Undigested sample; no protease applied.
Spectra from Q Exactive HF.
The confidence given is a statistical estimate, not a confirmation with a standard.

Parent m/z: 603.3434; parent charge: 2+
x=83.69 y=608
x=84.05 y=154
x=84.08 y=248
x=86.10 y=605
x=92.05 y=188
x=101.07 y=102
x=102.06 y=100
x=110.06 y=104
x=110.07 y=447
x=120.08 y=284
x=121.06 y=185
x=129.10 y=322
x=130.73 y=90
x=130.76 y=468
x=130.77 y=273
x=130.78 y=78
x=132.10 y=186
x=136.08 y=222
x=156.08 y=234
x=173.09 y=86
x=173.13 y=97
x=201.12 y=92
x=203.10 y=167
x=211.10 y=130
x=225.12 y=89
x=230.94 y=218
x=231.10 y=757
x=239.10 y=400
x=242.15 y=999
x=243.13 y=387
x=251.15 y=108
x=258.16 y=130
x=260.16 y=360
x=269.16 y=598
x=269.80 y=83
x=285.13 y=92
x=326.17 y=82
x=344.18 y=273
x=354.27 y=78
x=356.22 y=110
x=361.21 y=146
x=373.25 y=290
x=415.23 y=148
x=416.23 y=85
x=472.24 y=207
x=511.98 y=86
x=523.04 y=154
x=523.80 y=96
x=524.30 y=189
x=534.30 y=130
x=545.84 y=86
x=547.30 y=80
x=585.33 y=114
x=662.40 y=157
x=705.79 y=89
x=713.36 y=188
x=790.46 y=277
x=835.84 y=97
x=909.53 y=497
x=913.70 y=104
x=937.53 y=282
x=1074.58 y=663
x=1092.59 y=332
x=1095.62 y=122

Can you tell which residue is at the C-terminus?
That is leucine or isoleucine (L/I).

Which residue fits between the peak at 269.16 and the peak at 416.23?
The gap equals 147.07 and corresponds to phenylalanine (F), which has a residue mass of 147.07.

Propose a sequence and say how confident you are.
1) TRYLKQFHL - very strong

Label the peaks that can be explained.
84.05 is imm(Q-17), 84.08 is imm(K-17), 86.10 is imm(L/I), 101.07 is imm(Q), 110.07 is imm(H), 120.08 is imm(F), 132.10 is y1, 136.08 is imm(Y), 251.15 is y2-18, 258.16 is b2, 269.16 is y2, 416.23 is y3, 534.30 is b4, 662.40 is b5, 790.46 is b6, 909.53 is a7, 937.53 is b7, 1074.58 is b8

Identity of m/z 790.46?
m/z: 790.46 | Ion: b6 | Description: the first 6 residues (TRYLKQ), charge 1+

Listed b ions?
b2, b4, b5, b6, b7 and b8.

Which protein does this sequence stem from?
Glycylpeptide N-tetradecanoyltransferase 1 (NMT1, P30419), residues 354 to 362.